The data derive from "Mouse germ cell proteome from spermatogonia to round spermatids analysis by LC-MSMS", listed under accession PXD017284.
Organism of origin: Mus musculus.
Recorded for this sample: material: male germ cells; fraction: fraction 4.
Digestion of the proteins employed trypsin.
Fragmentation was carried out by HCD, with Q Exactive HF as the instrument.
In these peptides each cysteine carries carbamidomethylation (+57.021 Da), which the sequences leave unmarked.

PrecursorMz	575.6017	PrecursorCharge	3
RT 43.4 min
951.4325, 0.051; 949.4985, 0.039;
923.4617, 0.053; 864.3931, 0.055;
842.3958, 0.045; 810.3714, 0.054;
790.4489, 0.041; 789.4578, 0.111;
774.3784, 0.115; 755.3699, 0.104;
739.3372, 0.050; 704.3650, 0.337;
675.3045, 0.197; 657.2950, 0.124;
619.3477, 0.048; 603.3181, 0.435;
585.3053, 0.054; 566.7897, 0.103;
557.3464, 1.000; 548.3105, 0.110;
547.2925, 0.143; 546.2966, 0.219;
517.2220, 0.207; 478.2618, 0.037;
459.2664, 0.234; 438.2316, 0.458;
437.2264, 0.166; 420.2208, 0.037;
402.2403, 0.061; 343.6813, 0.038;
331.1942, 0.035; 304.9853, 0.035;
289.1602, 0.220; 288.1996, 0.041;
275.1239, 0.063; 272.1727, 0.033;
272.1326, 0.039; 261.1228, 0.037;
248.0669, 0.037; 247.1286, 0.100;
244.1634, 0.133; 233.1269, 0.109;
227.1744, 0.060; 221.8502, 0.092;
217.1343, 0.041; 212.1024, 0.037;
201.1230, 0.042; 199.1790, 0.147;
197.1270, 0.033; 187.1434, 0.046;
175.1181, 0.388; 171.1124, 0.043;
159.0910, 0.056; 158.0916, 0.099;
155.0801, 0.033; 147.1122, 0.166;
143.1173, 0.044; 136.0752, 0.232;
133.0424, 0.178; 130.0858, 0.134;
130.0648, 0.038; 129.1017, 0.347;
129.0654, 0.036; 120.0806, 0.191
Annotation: 175.1181 = y1, 289.1602 = y3, 402.2403 = y4, 459.2664 = y5, 546.2966 = y6, 603.3181 = y7, 704.3650 = y8, 864.3931 = y9, 951.4325 = y10, 675.3045 = b8, 774.3784 = b9, 158.0916 = y1-NH3, 272.1326 = y3-NH3, 585.3053 = y7-H2O, 343.6813 = y8-H2O²⁺, 657.2950 = b8-H2O, 171.1124 = a2, 120.0806 = imm. F, 133.0424 = imm. C(cam)
Best match: TPGSFGAGVSCTGSGIGGR
Confidence: 99%
Alternative assignments: nothing close
Chemical formula: C70H113N23O26S | Mass error: -6.7 ppm | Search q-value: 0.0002 | Observed mass: 1723.783 Da | Order taken from the database: T1-G8